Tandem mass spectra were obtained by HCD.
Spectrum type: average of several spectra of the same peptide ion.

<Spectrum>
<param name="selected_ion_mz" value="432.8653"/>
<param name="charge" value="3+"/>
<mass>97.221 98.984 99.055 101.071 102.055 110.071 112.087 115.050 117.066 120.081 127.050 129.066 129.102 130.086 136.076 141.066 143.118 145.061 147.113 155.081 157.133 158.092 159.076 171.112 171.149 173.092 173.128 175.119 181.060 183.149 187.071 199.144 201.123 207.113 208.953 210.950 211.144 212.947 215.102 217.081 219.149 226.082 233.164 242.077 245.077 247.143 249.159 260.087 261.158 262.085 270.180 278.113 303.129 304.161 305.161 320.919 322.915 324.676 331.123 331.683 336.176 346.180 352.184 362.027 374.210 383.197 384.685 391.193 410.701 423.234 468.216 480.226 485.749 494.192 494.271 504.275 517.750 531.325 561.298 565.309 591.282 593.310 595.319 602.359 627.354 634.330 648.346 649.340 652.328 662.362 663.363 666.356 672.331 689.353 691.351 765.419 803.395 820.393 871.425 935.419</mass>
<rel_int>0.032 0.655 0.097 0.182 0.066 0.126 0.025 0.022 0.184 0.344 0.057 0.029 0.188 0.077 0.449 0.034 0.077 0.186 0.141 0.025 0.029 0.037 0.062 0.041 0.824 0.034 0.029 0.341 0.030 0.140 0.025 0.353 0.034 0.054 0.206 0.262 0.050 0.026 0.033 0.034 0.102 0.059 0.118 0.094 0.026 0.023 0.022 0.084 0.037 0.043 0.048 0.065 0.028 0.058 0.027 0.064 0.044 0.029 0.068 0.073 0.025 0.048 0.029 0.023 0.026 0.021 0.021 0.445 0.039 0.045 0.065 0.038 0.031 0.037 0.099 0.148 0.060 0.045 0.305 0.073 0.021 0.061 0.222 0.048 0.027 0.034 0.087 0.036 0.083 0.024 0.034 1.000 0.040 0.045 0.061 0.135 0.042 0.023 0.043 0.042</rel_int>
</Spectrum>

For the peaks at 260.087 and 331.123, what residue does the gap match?
Gap: 71.036 | Match: alanine (A) | Residue mass: 71.037

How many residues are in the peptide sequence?
The peptide has 12 residues.

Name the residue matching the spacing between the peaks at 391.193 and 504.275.
The gap is 113.082, which matches leucine or isoleucine (L/I), residue mass 113.084.

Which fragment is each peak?
101.071: immonium Q; 102.055: immonium E; 112.087: immonium R-NH3; 117.066: a2+; 127.050: b2-H2O+; 136.076: immonium Y; 145.061: b2+; 158.092: y1-NH3+; 175.119: y1+; 242.077: b3-H2O+; 260.087: b3+; 303.129: a4+; 304.161: y2+; 305.161: y2+ iso1; 331.123: b4+; 336.176: y6-H2O++; 391.193: y3+; 494.192: b5+; 504.275: y4+; 561.298: y5+; 672.331: y6-NH3+; 689.353: y6+; 803.395: y7+

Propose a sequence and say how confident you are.
GSDAYNQGLSER
Reliability: 99%

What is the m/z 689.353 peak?
You are looking at y6+ at m/z 689.353, which corresponds to the last 6 residues (QGLSER), charge 1+.